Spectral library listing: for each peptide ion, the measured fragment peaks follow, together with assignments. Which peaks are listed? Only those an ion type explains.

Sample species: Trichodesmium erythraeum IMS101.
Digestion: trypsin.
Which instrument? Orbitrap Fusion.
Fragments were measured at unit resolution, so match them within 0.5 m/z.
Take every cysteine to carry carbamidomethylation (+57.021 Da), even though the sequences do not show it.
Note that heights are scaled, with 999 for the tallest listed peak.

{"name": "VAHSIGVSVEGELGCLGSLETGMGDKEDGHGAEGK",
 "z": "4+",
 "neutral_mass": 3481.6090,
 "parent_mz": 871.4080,
 "ms2": {"316.1": [236, "y3-NH3"],"333.2": [160, "y3"],"395.2": [310, "b4"],"461.2": [404, "y5"],"462.2": [144, "y5+i"],"490.3": [291, "b5-H2O or b10²⁺"],"508.3": [238, "b5"],"565.3": [347, "b6"],"583.3": [159, "b12²⁺"],"598.3": [161, "y6"],"636.4": [172, "a7"],"655.3": [622, "y7"],"656.3": [201, "y7+i"],"664.4": [599, "b7"],"665.3": [273, "b7+i"],"733.4": [692, "b8-H2O"],"744.8": [401, "y15²⁺"],"751.4": [676, "b8"],"752.4": [365, "b8+i"],"770.3": [233, "y8"],"809.3": [296, "y16²⁺"],"832.5": [532, "b9-H2O"],"850.5": [295, "b9"],"851.4": [191, "b9+i"],"866.3": [221, "y17²⁺"],"899.4": [233, "y9"],"900.4": [155, "y9+i"],"909.4": [219, "y18²⁺"],"938.4": [999, "y19²⁺"],"979.5": [295, "b10"],"980.5": [235, "b10+i"],"994.9": [408, "y20²⁺"],"1027.4": [303, "y10"],"1028.5": [228, "y10+i"],"1036.5": [317, "b11"],"1037.5": [187, "b11+i"],"1039.5": [202, "b21-H2O²⁺"],"1074.9": [349, "y21²⁺"],"1103.4": [974, "y22²⁺"],"1142.4": [184, "y11"],"1160.0": [215, "y23²⁺"],"1165.5": [607, "b12"],"1166.5": [527, "b12+i"],"1199.5": [329, "y12"],"1200.5": [282, "y12+i"],"1387.6": [213, "y14"],"1388.6": [197, "y14+i"],"1488.6": [176, "y15"],"1489.6": [186, "y15+i"]}}
Assignment confidence: almost certain

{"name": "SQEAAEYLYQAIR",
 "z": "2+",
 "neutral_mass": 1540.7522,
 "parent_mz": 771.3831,
 "ms2": {"136.2": [295, "imm Y"],"157.1": [233, "y1-H2O"],"175.1": [386, "y1"],"216.1": [578, "b2"],"288.2": [183, "y2"],"328.1": [304, "b3-NH3"],"345.2": [431, "b3"],"359.2": [253, "y3"],"398.2": [144, "b4-H2O"],"399.2": [162, "b4-NH3"],"416.2": [182, "b4"],"470.2": [155, "b5-NH3 or y4-NH3"],"487.3": [194, "y4"],"650.3": [530, "y5"],"651.3": [166, "y5+i"],"763.4": [573, "y6"],"764.5": [217, "y6+i"],"926.5": [918, "y7"],"927.5": [327, "y7+i"],"1055.6": [999, "y8"],"1056.6": [495, "y8+i"],"1126.6": [956, "y9"],"1127.5": [437, "y9+i"],"1197.6": [766, "y10"],"1198.6": [386, "y10+i"],"1326.6": [495, "y11"],"1327.6": [446, "y11+i"]}}
Assignment confidence: almost certain

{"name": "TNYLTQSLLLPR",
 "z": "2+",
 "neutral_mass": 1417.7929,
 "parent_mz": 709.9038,
 "ms2": {"136.1": [251, "imm Y"],"175.1": [222, "y1"],"199.1": [76, "b2-NH3"],"216.1": [524, "b2"],"255.1": [95, "y2-NH3"],"272.2": [401, "y2"],"379.1": [238, "b3"],"380.2": [84, "b3+i"],"385.2": [226, "y3"],"386.2": [68, "y3+i"],"475.2": [256, "b4-NH3"],"498.4": [173, "y4"],"593.3": [79, "b5"],"602.3": [156, "y10²⁺"],"611.4": [183, "y5"],"612.4": [96, "y5+i"],"698.4": [436, "y6"],"809.5": [103, "y7-NH3"],"826.5": [317, "y7"],"927.6": [999, "y8"],"928.5": [738, "y8+i"],"1040.6": [286, "y9"],"1203.6": [142, "y10"]}}
Assignment confidence: almost certain